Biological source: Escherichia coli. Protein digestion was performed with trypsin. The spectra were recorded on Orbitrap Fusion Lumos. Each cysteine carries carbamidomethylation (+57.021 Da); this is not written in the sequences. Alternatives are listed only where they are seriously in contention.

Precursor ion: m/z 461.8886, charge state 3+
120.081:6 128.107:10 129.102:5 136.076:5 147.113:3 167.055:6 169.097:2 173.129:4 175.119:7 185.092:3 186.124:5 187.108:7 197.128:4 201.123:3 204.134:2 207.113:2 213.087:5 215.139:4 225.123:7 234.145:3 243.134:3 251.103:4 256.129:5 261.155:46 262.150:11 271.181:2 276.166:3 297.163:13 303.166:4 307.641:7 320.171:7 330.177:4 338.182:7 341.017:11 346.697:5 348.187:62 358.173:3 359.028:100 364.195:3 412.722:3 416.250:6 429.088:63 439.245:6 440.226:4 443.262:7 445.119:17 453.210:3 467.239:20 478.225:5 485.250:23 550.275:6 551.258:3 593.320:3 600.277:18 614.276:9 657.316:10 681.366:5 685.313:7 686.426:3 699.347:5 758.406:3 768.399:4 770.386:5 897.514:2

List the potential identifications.
RYFM[Oxidation]AVDYRF (high)

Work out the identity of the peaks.
| m/z | ion |
|---|---|
| 485.250 | y3+ |
| 467.239 | b3+ |
| 600.277 | y4+ |
| 657.316 | a5+ |
| 614.276 | b4+ |
| 307.641 | b4++ |
| 685.313 | b5+ |
| 320.171 | b2+ |
| 550.275 | b4-CH4SO+ |
| 439.245 | a3+ |
| 120.081 | F immonium |
| 699.347 | y5+ |
| 136.076 | Y immonium |
| 770.386 | y6+ |

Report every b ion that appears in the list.
b2, b3, b4 and b5.

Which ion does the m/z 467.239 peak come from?
The identity of the m/z 467.239 peak is b3+: the first 3 residues (RYF), charge 1+.